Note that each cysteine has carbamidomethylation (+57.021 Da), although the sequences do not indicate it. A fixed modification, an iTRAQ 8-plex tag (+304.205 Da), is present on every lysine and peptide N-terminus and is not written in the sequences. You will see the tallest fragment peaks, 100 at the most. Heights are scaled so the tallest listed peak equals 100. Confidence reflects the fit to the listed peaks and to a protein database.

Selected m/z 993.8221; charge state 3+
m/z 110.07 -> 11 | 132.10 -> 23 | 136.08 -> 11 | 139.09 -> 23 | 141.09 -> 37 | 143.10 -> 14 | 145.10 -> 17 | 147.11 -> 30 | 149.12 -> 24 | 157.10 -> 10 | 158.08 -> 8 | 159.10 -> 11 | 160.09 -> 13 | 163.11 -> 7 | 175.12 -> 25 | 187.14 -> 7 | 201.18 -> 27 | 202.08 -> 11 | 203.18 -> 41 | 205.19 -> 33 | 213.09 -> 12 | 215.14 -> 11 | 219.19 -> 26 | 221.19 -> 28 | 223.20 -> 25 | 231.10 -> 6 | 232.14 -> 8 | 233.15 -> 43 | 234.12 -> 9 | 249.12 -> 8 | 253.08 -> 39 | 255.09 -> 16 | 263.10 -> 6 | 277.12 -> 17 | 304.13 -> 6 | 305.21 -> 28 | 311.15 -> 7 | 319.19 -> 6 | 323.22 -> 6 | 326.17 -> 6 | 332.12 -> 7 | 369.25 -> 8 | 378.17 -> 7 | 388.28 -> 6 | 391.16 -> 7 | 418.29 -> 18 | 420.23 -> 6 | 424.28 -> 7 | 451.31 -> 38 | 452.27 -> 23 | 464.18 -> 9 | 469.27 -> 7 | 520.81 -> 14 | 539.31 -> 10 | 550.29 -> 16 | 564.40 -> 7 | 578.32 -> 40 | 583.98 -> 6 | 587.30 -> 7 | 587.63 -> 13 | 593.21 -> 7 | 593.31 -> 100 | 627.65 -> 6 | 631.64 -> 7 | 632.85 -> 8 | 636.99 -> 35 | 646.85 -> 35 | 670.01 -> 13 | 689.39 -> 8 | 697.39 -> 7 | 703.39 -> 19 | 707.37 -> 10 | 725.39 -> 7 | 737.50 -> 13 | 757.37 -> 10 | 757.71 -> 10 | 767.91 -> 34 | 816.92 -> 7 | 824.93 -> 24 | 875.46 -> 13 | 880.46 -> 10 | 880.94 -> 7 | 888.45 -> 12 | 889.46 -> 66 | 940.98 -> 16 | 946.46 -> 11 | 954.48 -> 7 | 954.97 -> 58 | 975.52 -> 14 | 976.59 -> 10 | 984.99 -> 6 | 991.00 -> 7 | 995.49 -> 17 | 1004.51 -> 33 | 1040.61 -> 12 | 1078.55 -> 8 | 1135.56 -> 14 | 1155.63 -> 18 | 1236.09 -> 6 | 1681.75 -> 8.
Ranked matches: {"KSTDDHLENEMVFDSNFETL": 0.99}
Formula: C115[13C]14H199N31[15N]2O45S
Share of listed intensity explained: 33%
Cleavages seen: 14 of 19
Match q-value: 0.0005
Specificity: one end was not made by the enzyme
Order taken from the database: S2-D4, F13-D14, S15-N16, F17-E18
Labelled peaks: 110.07 (imm(H)), 132.10 (y1), 215.14 (y2-18), 233.15 (y2), 369.25 (b1^2), 378.17 (int FET), 391.16 (int NFE), 464.18 (int FDSN), 520.81 (b4^2), 578.32 (b5^2), 646.85 (b6^2), 703.39 (b7^2), 737.50 (b1), 767.91 (b8^2), 824.93 (b9^2), 880.46 (b10-18^2), 880.94 (b10-17^2), 889.46 (b10^2), 946.46 (b11-17^2), 954.97 (b11^2), 995.49 (b12-18^2), 1004.51 (b12^2), 1040.61 (b4), 1135.56 (b14^2), 1155.63 (b5), 1236.09 (b16^2)

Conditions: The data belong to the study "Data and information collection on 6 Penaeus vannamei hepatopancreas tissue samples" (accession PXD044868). Origin (species): Penaeus vannamei. Experimental condition: material: hepatopancreas; treatment: white spot syndrome virus infection; time: 12 h post infection. Protease for the digest: trypsin. The spectra were recorded on Q Exactive HF.